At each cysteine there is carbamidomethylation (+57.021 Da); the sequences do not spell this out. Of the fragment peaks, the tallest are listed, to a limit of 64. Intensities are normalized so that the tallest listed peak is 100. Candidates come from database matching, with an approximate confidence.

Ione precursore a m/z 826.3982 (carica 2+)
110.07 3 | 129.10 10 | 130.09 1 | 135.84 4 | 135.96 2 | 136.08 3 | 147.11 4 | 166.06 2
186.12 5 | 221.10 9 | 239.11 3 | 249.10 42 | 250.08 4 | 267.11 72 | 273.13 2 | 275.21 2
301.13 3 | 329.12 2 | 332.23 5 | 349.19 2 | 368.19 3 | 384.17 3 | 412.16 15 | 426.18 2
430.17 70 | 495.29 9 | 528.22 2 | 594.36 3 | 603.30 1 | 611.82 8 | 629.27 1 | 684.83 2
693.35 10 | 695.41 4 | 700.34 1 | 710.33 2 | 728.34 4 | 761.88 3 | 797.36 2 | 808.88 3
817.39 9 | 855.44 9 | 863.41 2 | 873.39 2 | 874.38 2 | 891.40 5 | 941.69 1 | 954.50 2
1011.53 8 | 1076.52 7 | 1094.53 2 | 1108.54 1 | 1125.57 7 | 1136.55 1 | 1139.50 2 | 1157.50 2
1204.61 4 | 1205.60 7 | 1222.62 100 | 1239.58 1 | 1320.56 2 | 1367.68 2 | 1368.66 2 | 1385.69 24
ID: EHYPNGVCTVYGKK
Match probability: 99%
Also possible: -
Calculated monoisotopic mass: 1650.7824 Da
Precursor error: -0.4 ppm
Share of listed intensity explained: 88%
Bond coverage: 13 of 13
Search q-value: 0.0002
Observed mass: 1650.782 Da
Residues the ladder does not order: none
Assignments:
- Imm-H, 110.07
- y(1)-H2O, 129.10
- y(1)-NH3, 130.09
- Imm-Y, 136.08
- y(1), 147.11
- internal GK, 186.12
- a(2), 239.11
- b(2)-H2O, 249.10
- b(2), 267.11
- internal HY-CO, 273.13
- y(2), 275.21
- internal HY, 301.13
- y(3), 332.23
- internal YGK, 349.19
- internal PNGV, 368.19
- b(3)-H2O, 412.16
- b(3), 430.17
- y(4), 495.29
- internal PNGVC, 528.22
- y(5), 594.36
- y(11)-NH3²⁺, 603.30
- y(11)²⁺, 611.82
- internal PNGVCT, 629.27
- y(12)-NH3²⁺, 684.83
- y(12)²⁺, 693.35
- y(6), 695.41
- y(13)²⁺, 761.88
- b(7), 797.36
- parent-H2O²⁺, 817.39
- y(7), 855.44
- y(8), 954.50
- y(9), 1011.53
- y(10)-NH3, 1108.54
- y(10), 1125.57
- b(10)-H2O, 1139.50
- b(10), 1157.50
- y(11)-H2O, 1204.61
- y(11)-NH3, 1205.60
- y(11), 1222.62
- b(11), 1320.56
- y(12)-H2O, 1367.68
- y(12)-NH3, 1368.66
- y(12), 1385.69

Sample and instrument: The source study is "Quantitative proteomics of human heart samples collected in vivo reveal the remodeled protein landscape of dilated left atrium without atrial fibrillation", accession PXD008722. In terms of species, the sample is from Homo sapiens. Experimental condition: material: right atrium biopsy; clinical group: mitral valve regurgitation; fraction: 9. The sample was digested using trypsin. Fragmentation was carried out by HCD, with Q Exactive as the instrument.